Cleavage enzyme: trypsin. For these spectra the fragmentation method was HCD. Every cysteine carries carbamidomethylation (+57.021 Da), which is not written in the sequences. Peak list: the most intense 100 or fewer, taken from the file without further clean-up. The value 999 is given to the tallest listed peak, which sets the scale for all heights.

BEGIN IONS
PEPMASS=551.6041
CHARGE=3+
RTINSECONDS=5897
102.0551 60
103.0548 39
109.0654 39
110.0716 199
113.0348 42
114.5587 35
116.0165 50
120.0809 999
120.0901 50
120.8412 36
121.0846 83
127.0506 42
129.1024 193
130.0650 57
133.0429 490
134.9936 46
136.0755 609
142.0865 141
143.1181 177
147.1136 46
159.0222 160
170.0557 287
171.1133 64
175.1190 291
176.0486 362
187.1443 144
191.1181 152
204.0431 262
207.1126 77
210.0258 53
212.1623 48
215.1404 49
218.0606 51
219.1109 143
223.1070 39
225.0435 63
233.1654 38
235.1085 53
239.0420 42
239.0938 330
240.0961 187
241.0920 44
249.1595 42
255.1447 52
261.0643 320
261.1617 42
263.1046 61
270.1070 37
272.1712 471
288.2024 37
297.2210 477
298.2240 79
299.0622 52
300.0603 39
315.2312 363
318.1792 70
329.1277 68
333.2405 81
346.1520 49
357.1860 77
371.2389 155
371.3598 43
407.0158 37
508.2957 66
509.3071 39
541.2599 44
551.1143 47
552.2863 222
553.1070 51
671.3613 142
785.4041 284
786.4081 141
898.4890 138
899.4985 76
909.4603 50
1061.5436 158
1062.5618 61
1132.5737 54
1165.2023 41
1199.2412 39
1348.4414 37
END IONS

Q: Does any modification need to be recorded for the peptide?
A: Yes, record carbamylation on the N-terminus.

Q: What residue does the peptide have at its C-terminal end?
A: The residue is arginine (R).

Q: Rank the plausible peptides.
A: (carb)-CGIFAYLNYHVPR
Conf.: very strong

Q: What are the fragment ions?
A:
110.0716,imm. H
120.0809,imm. F
121.0846,imm. F isotope
133.0429,imm. C(cam)
136.0755,imm. Y
143.1181,int. GI-CO
171.1133,int. GI
175.1190,y1+
176.0486,a1+
191.1181,int. FA-CO
204.0431,b1+
207.1126,int. AY-CO
219.1109,int. FA
235.1085,int. AY
255.1447,y2-NH3+
261.0643,b2+
272.1712,y2+
318.1792,int. GIF
346.1520,a3+
371.2389,y3+
508.2957,y4+
671.3613,y5+
785.4041,y6+
786.4081,y6+ isotope
898.4890,y7+
899.4985,y7+ isotope
1061.5436,y8+

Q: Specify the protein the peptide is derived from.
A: Glutamine--fructose-6-phosphate aminotransferase [isomerizing] 1 (GFPT1, Q06210), residues 2 to 14.

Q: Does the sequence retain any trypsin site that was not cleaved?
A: No missed cleavages.

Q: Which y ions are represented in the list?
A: y1, y2, y3, y4, y5, y6, y7 and y8.

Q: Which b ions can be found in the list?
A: b1 and b2.